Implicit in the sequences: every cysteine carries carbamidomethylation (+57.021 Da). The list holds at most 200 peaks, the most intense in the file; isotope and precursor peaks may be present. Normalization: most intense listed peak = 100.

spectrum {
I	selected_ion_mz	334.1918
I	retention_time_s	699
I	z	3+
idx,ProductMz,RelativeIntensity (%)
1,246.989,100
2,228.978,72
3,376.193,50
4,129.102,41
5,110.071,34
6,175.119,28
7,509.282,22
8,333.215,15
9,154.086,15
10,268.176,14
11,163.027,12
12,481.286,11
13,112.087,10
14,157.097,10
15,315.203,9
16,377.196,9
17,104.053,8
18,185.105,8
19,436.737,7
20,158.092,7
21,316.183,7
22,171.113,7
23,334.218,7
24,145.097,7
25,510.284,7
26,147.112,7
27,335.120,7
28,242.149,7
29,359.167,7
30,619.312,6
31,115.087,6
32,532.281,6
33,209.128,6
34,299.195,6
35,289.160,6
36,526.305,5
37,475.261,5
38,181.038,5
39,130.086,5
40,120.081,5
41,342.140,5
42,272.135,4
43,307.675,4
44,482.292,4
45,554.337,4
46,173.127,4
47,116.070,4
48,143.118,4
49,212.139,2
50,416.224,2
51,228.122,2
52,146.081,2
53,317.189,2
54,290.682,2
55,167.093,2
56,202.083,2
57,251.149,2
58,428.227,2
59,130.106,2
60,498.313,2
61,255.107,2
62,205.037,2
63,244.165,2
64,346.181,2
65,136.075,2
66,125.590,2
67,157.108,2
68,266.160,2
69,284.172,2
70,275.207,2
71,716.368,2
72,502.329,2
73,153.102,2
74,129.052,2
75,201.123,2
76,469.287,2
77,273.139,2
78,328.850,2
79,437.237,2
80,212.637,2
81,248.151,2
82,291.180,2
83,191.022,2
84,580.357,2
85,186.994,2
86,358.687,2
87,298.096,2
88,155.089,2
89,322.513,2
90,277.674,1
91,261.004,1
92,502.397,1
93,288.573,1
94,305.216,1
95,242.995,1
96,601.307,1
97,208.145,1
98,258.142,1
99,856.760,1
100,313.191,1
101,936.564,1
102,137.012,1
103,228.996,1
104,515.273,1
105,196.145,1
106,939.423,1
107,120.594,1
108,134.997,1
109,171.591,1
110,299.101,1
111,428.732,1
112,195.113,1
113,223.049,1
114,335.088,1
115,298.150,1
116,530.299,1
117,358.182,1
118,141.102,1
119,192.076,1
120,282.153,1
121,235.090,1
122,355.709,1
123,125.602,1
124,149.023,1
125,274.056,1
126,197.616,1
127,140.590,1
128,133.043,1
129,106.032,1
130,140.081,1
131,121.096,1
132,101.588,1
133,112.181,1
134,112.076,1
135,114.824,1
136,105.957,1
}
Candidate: KRPSGVSNR
Confidence: secure
Molecular formula: C40H73N17O13
Calculated mass: 999.5574 Da
Precursor error: -3.8 ppm
Cleavages seen: 8 of 8
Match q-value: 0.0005
Protein match: Immunoglobulin lambda variable 2-23 (IGLV2-23, P01705)
Protein's organism: Homo sapiens
Observed mass: 999.554 Da
Order not shown by the fragments: none
Annotation:
y1 175.119
y2 289.160
y3 376.193
y4 475.261
y5 532.281
y6 619.312
y7 716.368
y7++ 358.687
y8++ 436.737
b4 469.287
b5 526.305
b6++ 313.191
y1-H2O 157.108
y1-NH3 158.092
y2-NH3 272.135
y3-H2O 358.182
y3-NH3 359.167
y6-H2O 601.307
y8-NH3++ 428.227
b2-NH3 268.176
b5-NH3 509.282
a5 498.313
immonium R-NH3 112.087
y2-NH3 isotope 273.139
y3 isotope 377.196
y8-NH3++ isotope 428.732
y8++ isotope 437.237
b5-NH3 isotope 510.284

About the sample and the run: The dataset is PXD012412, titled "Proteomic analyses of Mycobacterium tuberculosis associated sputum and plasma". Species listed for the study: Mycobacterium tuberculosis and Homo sapiens. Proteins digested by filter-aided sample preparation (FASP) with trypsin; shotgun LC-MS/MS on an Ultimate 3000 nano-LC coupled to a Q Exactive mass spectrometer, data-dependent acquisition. Experimental condition: extract: FASP tryptic digest. The digesting enzyme was trypsin. Instrument: Q Exactive; fragmentation: HCD.